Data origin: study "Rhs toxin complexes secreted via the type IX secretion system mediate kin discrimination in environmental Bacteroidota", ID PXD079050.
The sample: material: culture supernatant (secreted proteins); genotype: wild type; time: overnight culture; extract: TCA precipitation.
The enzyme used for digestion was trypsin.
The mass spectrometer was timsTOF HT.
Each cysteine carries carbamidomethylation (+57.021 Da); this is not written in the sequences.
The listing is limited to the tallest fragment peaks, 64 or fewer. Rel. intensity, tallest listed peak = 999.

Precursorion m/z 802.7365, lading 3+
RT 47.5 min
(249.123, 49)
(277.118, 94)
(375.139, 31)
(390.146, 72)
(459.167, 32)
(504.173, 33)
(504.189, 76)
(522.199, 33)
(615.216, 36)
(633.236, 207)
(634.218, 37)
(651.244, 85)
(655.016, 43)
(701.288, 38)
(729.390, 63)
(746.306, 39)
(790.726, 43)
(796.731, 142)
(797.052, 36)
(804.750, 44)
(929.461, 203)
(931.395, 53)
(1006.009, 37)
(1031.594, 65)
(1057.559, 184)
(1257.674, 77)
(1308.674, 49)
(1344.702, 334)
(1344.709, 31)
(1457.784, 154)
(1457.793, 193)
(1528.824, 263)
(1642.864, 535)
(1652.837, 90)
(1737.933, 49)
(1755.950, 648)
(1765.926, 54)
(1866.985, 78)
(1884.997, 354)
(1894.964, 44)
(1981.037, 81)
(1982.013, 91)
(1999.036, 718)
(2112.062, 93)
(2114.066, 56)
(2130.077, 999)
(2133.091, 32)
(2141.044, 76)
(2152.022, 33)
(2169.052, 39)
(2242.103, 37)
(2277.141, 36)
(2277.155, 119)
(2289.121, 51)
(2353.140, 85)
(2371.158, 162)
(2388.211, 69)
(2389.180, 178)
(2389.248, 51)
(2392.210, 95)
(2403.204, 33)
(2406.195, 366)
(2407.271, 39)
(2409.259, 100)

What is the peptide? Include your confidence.
- EFMNELNAISTVKPEELENAK: 99%

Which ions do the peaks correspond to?
mz,ion
929.461,y8
1057.559,y9
1257.674,y11
1344.702,y12
1457.784,y13
729.390,y13²⁺
1528.824,y14
1642.864,y15
1755.950,y16
1884.997,y17
1999.036,y18
2130.077,y19
2277.141,y20
277.118,b2
522.199,b4
651.244,b5
1737.933,y16-H2O
1866.985,y17-H2O
1981.037,y18-H2O
1982.013,y18-NH3
2112.062,y19-H2O
390.146,b3-H2O
504.189,b4-H2O
633.236,b5-H2O
634.218,b5-NH3
931.395,b8-H2O
249.123,a2
796.731,parent-H2O³⁺
797.052,parent-NH3³⁺
2406.195,parent

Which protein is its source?
Insulinase family protein (D1631_15240, A0A3M7TJA9), residues 353 to 373 (shared; other genes: 1).